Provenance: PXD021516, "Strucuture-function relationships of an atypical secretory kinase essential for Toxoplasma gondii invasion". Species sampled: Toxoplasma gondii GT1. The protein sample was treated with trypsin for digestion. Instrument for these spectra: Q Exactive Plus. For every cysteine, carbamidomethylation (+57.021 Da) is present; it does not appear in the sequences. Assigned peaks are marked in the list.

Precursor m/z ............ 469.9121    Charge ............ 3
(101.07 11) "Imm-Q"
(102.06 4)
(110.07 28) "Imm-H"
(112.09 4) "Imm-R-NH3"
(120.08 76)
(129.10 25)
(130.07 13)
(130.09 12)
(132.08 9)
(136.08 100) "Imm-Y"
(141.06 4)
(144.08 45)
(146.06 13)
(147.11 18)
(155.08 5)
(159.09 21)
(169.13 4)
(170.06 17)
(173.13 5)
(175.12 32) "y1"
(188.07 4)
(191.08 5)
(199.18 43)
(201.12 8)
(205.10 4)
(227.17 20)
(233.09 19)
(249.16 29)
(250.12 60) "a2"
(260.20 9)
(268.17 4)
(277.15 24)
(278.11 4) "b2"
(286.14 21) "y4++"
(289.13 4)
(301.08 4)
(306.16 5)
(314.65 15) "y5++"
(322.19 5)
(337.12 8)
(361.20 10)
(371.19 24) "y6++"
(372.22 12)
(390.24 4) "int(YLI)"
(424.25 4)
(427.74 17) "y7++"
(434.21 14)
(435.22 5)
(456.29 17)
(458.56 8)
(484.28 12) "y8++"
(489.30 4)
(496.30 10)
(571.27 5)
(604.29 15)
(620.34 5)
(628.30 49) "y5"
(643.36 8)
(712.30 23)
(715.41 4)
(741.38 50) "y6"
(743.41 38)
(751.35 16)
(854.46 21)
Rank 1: NYYLILGHMQR - 95%
Chemical formula: C64H98N18O16S
Precursor error: +1.1 ppm
Share of listed intensity explained: 39%
Cleavages seen: 7 of 10
Taxon: Toxoplasma gondii